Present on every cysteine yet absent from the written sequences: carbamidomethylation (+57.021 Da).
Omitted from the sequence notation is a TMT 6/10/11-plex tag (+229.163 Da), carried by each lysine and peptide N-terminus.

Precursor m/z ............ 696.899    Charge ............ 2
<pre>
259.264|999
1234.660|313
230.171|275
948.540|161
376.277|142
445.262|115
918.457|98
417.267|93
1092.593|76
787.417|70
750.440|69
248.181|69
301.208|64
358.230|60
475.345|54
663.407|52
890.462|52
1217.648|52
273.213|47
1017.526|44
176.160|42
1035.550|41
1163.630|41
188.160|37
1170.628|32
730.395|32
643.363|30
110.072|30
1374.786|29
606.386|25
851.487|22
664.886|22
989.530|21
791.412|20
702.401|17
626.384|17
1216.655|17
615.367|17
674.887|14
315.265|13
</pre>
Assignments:
- 230.171: whole tag
- 273.213: a1
- 301.208: b1
- 358.230: b2
- 376.277: y1
- 417.267: a3
- 445.262: b3
- 475.345: y2
- 606.386: y3
- 615.367: a5
- 643.363: b5
- 663.407: y4
- 702.401: a6
- 730.395: b6
- 750.440: y5
- 787.417: b7
- 851.487: y6
- 890.462: a8
- 918.457: b8
- 948.540: y7
- 989.530: a9
- 1017.526: b9
- 1092.593: y9
First choice: AGSPTSGMVK
How sure: secure, 99%
Close rivals: nothing close
PTMs: only the fixed ones | Chemical formula: C54[13C]8H107N13[15N]2O18S | Calculated mass: 1391.7848 Da | Intensity explained: 48% | Bonds covered: 9 of 9 | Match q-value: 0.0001 | Protein match: Uncharacterized FAD-linked oxidoreductase YgaK (ygaK, Q796Y5) | Protein positions: 274-283 | Taxon: Bacillus subtilis | Neutral mass: 1391.783 Da

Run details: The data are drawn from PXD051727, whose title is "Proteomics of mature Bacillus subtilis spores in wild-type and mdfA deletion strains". Sample organism: Bacillus subtilis PY79. Recorded for this sample: strain: PY79; material: mature spores; extract: high pH reversed-phase peptide fraction; fraction: 5. The sample was digested using trypsin. Spectra were acquired on Orbitrap Fusion.